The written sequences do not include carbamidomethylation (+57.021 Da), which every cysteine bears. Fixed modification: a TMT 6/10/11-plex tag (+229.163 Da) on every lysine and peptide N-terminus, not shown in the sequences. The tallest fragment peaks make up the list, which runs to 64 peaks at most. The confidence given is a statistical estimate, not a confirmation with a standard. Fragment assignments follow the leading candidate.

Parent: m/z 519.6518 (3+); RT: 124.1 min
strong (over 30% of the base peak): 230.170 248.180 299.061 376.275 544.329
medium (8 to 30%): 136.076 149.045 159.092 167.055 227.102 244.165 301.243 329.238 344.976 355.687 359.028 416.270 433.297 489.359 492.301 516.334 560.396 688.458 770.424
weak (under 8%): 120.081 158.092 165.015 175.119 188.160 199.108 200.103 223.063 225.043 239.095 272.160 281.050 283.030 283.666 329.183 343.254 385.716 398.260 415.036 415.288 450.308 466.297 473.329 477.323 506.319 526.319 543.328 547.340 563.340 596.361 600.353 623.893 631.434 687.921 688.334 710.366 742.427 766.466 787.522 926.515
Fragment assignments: 376.275: y1 +K | 489.359: y2 +I | 560.396: y3 +A | 631.434: y4 +A | 688.458: y5 +G | 787.522: y6 +V | 329.238: b1 +V | 416.270: b2 +S | 544.329: b3 +Q | 770.424: b5 +PE | 926.515: b7 +VG | 398.260: b2-H2O | 526.319: b3-H2O | 301.243: a1 | 516.334: a3 | 742.427: a5 | 200.103: GAA internal | 230.170: intact tag
Rank 1: VSQPEVGAAIK
Confidence: 99%
Formula: C64[13C]8H123N15[15N]2O20
Calculated mass: 1555.9339 Da
Mass error: -0.2 ppm
Matched intensity: 43%
Bonds covered: 9 of 10
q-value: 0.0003
Organism: Homo sapiens
Order not shown by the fragments: P4-E5

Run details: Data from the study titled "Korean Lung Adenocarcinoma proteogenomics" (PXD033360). organism=Homo sapiens. Experimental condition: material: lung tissue; clinical group: never-smoker lung adenocarcinoma without EGFR or ALK alteration; extract: tryptic peptides, high-pH reversed-phase fraction, global proteome; fraction: 20. The digest was prepared with trypsin. Tandem mass spectra were obtained on Q Exactive by means of HCD fragmentation.